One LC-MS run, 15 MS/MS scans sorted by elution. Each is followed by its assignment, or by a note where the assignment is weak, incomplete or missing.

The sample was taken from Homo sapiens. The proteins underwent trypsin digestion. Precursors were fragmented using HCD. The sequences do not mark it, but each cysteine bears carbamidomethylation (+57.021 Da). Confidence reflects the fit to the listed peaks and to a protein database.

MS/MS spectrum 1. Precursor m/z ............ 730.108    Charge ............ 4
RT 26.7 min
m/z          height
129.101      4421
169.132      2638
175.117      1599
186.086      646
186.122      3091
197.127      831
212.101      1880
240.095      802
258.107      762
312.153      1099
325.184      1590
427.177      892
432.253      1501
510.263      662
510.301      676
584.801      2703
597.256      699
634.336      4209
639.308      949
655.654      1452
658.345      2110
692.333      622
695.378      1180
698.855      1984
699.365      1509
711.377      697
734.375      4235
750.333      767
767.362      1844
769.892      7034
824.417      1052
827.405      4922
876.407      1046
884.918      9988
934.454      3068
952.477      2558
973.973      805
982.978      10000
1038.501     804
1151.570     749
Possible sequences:
1) GKPNIGQEQPVDDAAEVPQREPEKER with an M+1 precursor | 90%
Share of listed intensity explained: 88%
Marked peaks:
175.12 y1
432.25 y3
658.35 y5
584.80 y9++
634.34 y10++
698.86 y11++
734.38 y12++
769.89 y13++
827.41 y14++
884.92 y15++
934.45 y16++
982.98 y17++
655.65 y17+++
186.12 b2
510.30 b5
695.38 b7
824.42 b8
952.48 b9
1151.57 y9-NH3
876.41 y15-NH3++
973.97 y17-H2O++
1038.50 y18-NH3++
169.13 internal PV-CO
186.09 internal GQ
197.13 internal PV
212.10 internal PN
240.10 internal QE-H2O
258.11 internal QE
312.15 internal PVD
325.18 internal PNI
427.18 internal PVDD
510.26 internal PNIGQ
639.31 internal PNIGQE

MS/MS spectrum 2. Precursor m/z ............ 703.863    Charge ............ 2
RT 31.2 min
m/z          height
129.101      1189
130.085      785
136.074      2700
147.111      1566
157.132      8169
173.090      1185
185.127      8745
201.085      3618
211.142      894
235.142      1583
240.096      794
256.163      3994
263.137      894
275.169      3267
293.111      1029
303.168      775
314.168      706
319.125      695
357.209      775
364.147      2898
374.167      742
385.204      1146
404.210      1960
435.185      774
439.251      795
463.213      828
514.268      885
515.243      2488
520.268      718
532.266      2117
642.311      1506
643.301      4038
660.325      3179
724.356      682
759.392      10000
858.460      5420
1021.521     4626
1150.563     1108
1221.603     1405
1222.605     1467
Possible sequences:
1) ALAEYVVQQEGAK with an M+1 precursor | 90%
Share of listed intensity explained: 92%
Marked peaks:
147.11 y1
275.17 y3
404.21 y4
532.27 y5
660.33 y6
759.39 y7
858.46 y8
1021.52 y9
1150.56 y10
1221.60 y11
185.13 b2
256.16 b3
385.20 b4
129.10 y1-H2O
130.09 y1-NH3
515.24 y5-NH3
642.31 y6-H2O
643.30 y6-NH3
157.13 a2
357.21 a4
173.09 internal AE-CO
201.09 internal AE
235.14 internal YV-CO
263.14 internal YV
293.11 internal EY
314.17 internal LAE
364.15 internal AEY
463.21 internal AEYV
136.07 Imm-Y
1222.61 y11 13C

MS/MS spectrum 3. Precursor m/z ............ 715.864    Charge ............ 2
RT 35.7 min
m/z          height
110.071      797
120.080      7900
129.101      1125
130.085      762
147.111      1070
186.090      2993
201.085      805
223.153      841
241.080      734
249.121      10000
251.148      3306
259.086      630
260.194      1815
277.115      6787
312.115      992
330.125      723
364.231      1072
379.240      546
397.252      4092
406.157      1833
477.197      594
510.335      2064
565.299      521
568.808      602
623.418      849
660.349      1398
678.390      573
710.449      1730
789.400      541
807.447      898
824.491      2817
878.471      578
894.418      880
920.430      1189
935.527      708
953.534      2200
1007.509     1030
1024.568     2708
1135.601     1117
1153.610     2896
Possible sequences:
1) FEEAENSLLHLK with an M+1 precursor | 90%
Share of listed intensity explained: 83%
Marked peaks:
147.11 y1
260.19 y2
397.25 y3
510.34 y4
623.42 y5
710.45 y6
824.49 y7
953.53 y8
1024.57 y9
1153.61 y10
277.12 b2
406.16 b3
477.20 b4
129.10 y1-H2O
130.09 y1-NH3
379.24 y3-H2O
935.53 y8-H2O
1135.60 y10-H2O
249.12 a2
201.09 internal EA
223.15 internal LH-CO
251.15 internal LH
312.12 internal EEA-H2O
330.13 internal EEA
364.23 internal LLH
110.07 Imm-H
120.08 Imm-F

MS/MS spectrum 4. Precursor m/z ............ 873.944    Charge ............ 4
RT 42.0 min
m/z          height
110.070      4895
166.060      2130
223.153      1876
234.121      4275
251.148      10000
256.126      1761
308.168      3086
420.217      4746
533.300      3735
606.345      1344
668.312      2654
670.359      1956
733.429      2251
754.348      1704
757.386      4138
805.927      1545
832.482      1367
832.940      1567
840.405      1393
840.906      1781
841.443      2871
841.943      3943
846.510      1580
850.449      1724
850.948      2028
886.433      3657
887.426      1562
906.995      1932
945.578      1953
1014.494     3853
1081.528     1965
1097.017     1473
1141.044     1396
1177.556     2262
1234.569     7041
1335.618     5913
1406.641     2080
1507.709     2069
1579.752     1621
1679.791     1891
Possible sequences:
1) LHGLQAILVHEASGTTAITATATGYQESHLSSAR with an M+1 precursor | 90%
Share of listed intensity explained: 85%
Marked peaks:
420.22 y4
533.30 y5
670.36 y6
757.39 y7
886.43 y8
1014.49 y9
1177.56 y10
1234.57 y11
1335.62 y12
668.31 y12++
1406.64 y13
1507.71 y14
754.35 y14++
1679.79 y16
840.41 y16++
1141.04 y23++
251.15 b2
308.17 b3
733.43 b7
846.51 b8
945.58 b9
606.35 b11++
850.45 b17++
907.00 b18++
1097.02 y22-NH3++
805.93 b16-H2O++
841.44 b17-H2O++
841.94 b17-NH3++
223.15 a2
110.07 Imm-H
840.91 y16++ 13C
850.95 b17++ 13C

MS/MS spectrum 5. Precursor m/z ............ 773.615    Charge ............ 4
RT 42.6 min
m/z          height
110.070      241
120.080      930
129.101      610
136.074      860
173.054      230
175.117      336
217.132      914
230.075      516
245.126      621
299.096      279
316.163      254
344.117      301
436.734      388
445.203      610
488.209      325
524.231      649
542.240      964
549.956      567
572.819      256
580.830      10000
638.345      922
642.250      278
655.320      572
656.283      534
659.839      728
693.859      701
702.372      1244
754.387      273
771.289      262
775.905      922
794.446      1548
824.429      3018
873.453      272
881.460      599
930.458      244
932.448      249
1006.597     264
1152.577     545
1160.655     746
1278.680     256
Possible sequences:
1) DGGNPFAEPSELDNPFQDPAVIQHRPSR with an M+1 precursor | 65%
2) DGGNPFAEPSELDN(deam)PFQDPAVIQHRPSR | 15%
3) DGGN(deam)PFAEPSELDNPFQDPAVIQHRPSR | 10%
Marked peaks under the best match:
175.12 y1
1160.66 y10
580.83 y10++
638.35 y11++
702.37 y12++
775.91 y13++
824.43 y14++
549.96 y14+++
881.46 y15++
173.05 b2
230.08 b3
344.12 b4
693.86 y12-NH3++
930.46 y16-NH3++
642.25 b7-NH3
771.29 b8-NH3
217.13 internal PF-CO
245.13 internal PF
316.16 internal PFA
445.20 internal PFAE
488.21 internal PFQD
542.24 internal PSELD
656.28 internal PSELDN
110.07 Imm-H
120.08 Imm-F

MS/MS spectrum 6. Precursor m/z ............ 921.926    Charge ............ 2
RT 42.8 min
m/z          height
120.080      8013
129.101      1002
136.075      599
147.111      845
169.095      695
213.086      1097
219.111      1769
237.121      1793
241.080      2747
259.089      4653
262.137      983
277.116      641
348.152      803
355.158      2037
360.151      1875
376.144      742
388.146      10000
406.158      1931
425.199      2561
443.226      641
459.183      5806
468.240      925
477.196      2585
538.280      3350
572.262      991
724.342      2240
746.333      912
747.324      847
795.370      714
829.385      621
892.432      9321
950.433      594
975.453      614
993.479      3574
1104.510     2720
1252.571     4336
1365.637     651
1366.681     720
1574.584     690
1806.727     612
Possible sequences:
1) EEFAIMQTPAGELYDK with an M+1 precursor | 90%
Share of listed intensity explained: 86%
Marked peaks:
147.11 y1
262.14 y2
425.20 y3
538.28 y4
724.34 y6
795.37 y7
892.43 y8
993.48 y9
1252.57 y11
259.09 b2
406.16 b3
477.20 b4
129.10 y1-H2O
1104.51 y10-NH3
241.08 b2-H2O
388.15 b3-H2O
459.18 b4-H2O
572.26 b5-H2O
169.10 internal PA
219.11 internal FA
277.12 internal EF
348.15 internal EFA
355.16 internal PAGE
468.24 internal PAGEL
120.08 Imm-F
136.08 Imm-Y

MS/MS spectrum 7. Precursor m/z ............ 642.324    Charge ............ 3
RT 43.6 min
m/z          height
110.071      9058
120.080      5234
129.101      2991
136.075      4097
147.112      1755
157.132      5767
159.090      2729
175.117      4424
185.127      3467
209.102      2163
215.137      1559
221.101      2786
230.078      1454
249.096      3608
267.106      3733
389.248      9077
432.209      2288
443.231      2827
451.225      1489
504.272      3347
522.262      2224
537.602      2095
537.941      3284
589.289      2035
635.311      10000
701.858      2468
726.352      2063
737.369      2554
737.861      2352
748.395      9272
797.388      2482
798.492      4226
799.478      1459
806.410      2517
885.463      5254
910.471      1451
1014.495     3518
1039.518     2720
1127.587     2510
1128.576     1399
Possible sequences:
1) ALEHAFQLEHIMDLTR with an M+1 precursor | 90%
Share of listed intensity explained: 76%
Marked peaks:
175.12 y1
389.25 y3
504.27 y4
635.31 y5
748.40 y6
885.46 y7
443.23 y7++
1014.50 y8
1127.59 y9
701.86 y11++
737.37 y12++
537.60 y13+++
185.13 b2
451.23 b4
522.26 b5
797.39 b7
910.47 b8
1039.52 b9
157.13 a2
209.10 internal HA
215.14 internal LT
249.10 internal EH-H2O
267.11 internal EH
110.07 Imm-H
120.08 Imm-F
537.94 y13+++ 13C

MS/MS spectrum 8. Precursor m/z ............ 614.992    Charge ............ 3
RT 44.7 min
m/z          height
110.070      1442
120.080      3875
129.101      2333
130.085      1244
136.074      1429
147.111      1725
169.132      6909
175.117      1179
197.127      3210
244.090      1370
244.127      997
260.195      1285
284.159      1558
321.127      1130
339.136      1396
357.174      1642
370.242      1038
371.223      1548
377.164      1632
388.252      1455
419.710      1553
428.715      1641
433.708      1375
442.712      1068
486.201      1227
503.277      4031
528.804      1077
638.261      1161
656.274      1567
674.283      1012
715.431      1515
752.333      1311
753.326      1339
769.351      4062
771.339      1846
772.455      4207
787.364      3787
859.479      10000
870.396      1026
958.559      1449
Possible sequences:
1) SNHFTSLPVSGVLDQLK with an M+1 precursor | 90%
Share of listed intensity explained: 82%
Marked peaks:
147.11 y1
260.20 y2
388.25 y3
503.28 y4
715.43 y6
772.46 y7
859.48 y8
958.56 y9
339.14 b3
486.20 b4
674.28 b6
787.36 b7
442.71 b8++
129.10 y1-H2O
130.09 y1-NH3
370.24 y3-H2O
371.22 y3-NH3
321.13 b3-H2O
656.27 b6-H2O
769.35 b7-H2O
433.71 b8-H2O++
169.13 internal PV-CO
197.13 internal PV
244.09 internal DQ
244.13 internal VSG
284.16 internal PVS
357.17 internal LDQ
110.07 Imm-H
120.08 Imm-F

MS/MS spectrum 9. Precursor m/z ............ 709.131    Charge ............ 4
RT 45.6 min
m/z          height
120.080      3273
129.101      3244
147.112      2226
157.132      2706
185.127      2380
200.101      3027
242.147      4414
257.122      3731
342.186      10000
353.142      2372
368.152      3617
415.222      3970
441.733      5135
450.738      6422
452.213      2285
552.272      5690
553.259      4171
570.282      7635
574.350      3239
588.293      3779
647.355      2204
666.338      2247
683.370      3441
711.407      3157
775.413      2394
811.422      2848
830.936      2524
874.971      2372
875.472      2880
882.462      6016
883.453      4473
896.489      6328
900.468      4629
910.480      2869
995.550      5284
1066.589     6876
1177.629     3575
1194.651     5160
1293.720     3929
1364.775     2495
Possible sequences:
1) QTASVTLQAIAAQNAAVQAVNAHSNILK with an M+1 precursor | 90%
Share of listed intensity explained: 69%
Marked peaks:
147.11 y1
574.35 y5
711.41 y6
896.49 y8
995.55 y9
1066.59 y10
1194.65 y11
1293.72 y12
647.36 y12++
1364.78 y13
775.41 y15++
874.97 y17++
910.48 y18++
588.29 b6
900.47 b9
129.10 y1-H2O
1177.63 y11-NH3
830.94 y16-NH3++
570.28 b6-H2O
683.37 b7-H2O
811.42 b8-H2O
882.46 b9-H2O
883.45 b9-NH3
157.13 internal AI-CO
185.13 internal AI
200.10 internal QA
242.15 internal LQ
257.12 internal NAA
875.47 y17++ 13C

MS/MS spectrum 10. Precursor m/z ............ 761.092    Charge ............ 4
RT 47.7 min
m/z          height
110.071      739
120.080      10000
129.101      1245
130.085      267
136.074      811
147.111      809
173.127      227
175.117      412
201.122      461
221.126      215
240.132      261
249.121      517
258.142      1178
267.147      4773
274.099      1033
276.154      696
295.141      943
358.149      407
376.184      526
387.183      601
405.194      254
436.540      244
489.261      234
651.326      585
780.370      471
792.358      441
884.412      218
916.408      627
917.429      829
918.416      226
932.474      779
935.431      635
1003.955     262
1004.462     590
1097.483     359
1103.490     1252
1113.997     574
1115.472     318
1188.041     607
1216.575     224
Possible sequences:
1) FFTGDVFGYHGYTFANLGEHEFVEEK with an M+1 precursor | 90%
Share of listed intensity explained: 85%
Marked peaks:
147.11 y1
276.15 y2
405.19 y3
651.33 y5
780.37 y6
917.43 y7
1103.49 y9
1216.58 y10
935.43 y16++
1003.96 y17++
1114.00 y19++
295.14 b2
129.10 y1-H2O
130.09 y1-NH3
258.14 y2-H2O
387.18 y3-H2O
267.15 a2
221.13 internal FT-CO
249.12 internal FT
274.10 internal TGD
358.15 internal GYH
376.18 internal EFV
110.07 Imm-H
120.08 Imm-F
136.07 Imm-Y
1004.46 y17++ 13C

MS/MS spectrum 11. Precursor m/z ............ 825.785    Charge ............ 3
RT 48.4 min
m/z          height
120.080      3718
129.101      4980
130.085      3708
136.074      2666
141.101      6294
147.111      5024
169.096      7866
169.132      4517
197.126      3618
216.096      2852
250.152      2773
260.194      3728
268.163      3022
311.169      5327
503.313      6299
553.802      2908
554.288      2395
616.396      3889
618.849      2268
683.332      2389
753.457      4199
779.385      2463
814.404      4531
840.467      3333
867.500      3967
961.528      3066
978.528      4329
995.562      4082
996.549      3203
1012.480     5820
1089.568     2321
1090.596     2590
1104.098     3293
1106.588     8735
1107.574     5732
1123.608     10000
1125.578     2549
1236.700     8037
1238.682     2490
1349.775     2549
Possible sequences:
1) APVNTAELTDLLIQQNHIGSVIK with an M+1 precursor | 90%
Share of listed intensity explained: 85%
Marked peaks:
147.11 y1
260.19 y2
503.31 y5
616.40 y6
753.46 y7
867.50 y8
995.56 y9
1123.61 y10
1236.70 y11
618.85 y11++
1349.78 y12
996.55 y18++
1104.10 y20++
169.10 b2
268.16 b3
554.29 b6
683.33 b7
1012.48 b10
1125.58 b11
129.10 y1-H2O
130.09 y1-NH3
978.53 y9-NH3
1106.59 y10-NH3
553.80 y10-NH3++
250.15 b3-H2O
779.39 b8-NH3
1107.57 b11-H2O
141.10 a2
169.13 internal PV-CO
197.13 internal PV
216.10 internal NT
311.17 internal PVN

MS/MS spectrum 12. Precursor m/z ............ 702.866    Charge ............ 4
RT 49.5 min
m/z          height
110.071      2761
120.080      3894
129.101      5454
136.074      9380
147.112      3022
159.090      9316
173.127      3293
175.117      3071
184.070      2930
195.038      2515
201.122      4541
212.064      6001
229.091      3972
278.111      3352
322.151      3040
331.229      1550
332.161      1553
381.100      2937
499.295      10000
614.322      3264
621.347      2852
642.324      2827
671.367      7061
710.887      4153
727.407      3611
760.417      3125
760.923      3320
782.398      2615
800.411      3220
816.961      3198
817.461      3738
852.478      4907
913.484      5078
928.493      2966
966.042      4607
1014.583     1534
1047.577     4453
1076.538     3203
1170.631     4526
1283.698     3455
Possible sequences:
1) NNADLWYNLAIVHIELKEPNEALK with an M+1 precursor | 90%
Share of listed intensity explained: 62%
Marked peaks:
147.11 y1
331.23 y3
671.37 y6
800.41 y7
928.49 y8
1170.63 y10
1283.70 y11
710.89 y12++
760.42 y13++
816.96 y14++
852.48 y15++
966.04 y17++
1047.58 y18++
229.09 b2
129.10 y1-H2O
782.40 y7-H2O
212.06 b2-NH3
278.11 internal YN
110.07 Imm-H
136.07 Imm-Y
159.09 Imm-W
760.92 y13++ 13C
817.46 y14++ 13C

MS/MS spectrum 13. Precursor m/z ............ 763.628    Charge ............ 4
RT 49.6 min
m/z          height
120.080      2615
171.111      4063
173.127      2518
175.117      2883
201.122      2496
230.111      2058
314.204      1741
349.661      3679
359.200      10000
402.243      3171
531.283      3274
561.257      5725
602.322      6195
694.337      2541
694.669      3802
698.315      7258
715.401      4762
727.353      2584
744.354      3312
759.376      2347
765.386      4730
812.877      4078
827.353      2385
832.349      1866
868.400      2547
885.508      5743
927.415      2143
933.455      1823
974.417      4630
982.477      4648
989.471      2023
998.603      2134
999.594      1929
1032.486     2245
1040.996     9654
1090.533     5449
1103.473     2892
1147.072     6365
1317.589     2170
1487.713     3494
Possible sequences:
1) LGGGSGESILVSQLQHGLTLEFEHSDSPR with an M+1 precursor | 90%
Share of listed intensity explained: 69%
Marked peaks:
175.12 y1
359.20 y3
561.26 y5
698.32 y6
349.66 y6++
827.35 y7
974.42 y8
1103.47 y9
1317.59 y11
1487.71 y13
744.35 y13++
812.88 y14++
933.46 y16++
1041.00 y18++
694.34 y18+++
1090.53 y19++
727.35 y19+++
1147.07 y20++
171.11 b2
868.40 y15-NH3++
1032.49 y18-NH3++
173.13 internal SI-CO
201.12 internal SI
314.20 internal SIL
120.08 Imm-F
694.67 y18+++ 13C

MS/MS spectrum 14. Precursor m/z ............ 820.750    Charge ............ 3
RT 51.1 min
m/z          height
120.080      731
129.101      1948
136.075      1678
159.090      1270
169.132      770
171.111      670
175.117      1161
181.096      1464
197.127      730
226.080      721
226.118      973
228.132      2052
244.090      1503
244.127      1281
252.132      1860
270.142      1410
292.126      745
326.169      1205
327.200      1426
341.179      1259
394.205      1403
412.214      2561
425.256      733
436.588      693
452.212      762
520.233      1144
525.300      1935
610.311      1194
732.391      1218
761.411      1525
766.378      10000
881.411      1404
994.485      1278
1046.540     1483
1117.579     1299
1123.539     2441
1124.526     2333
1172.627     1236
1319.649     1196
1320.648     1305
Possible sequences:
1) WSIDQLAVINPVEIDPEDIHR with an M+1 precursor | 45%
2) WSIDQ(deam)LAVINPVEIDPEDIHR | 25%
3) WSIDQLAVIN(deam)PVEIDPEDIHR | 15%
Marked peaks under the best match:
175.12 y1
425.26 y3
766.38 y6
881.41 y7
994.49 y8
1123.54 y9
1319.65 y11
326.17 y5-H2O++
327.20 internal VIN
159.09 Imm-W
1320.65 y11 13C

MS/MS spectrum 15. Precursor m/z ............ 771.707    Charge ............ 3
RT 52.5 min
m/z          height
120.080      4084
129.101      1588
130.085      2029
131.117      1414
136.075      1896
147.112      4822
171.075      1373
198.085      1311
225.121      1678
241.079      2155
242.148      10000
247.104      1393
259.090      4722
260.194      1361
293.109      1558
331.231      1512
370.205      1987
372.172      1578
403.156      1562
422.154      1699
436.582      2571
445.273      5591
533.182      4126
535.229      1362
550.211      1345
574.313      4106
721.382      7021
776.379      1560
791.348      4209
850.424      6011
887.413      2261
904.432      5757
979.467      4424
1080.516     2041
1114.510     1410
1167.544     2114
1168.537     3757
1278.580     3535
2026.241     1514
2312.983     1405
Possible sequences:
1) LQQYEEIIQSTEEFENALK with an M+1 precursor | 80%
2) LQQYEEIIQ(deam)STEEFENALK | 10%
Marked peaks under the best match:
147.11 y1
260.19 y2
331.23 y3
445.27 y4
574.31 y5
721.38 y6
850.42 y7
979.47 y8
1080.52 y9
1167.54 y10
242.15 b2
370.21 b3
791.35 b6
904.43 b7
129.10 y1-H2O
130.09 y1-NH3
1278.58 y11-NH3
225.12 b2-NH3
887.41 b7-NH3
241.08 internal EE-H2O
259.09 internal EE
293.11 internal YE
372.17 internal EEI
422.15 internal YEE
550.21 internal QYEE
120.08 Imm-F
136.08 Imm-Y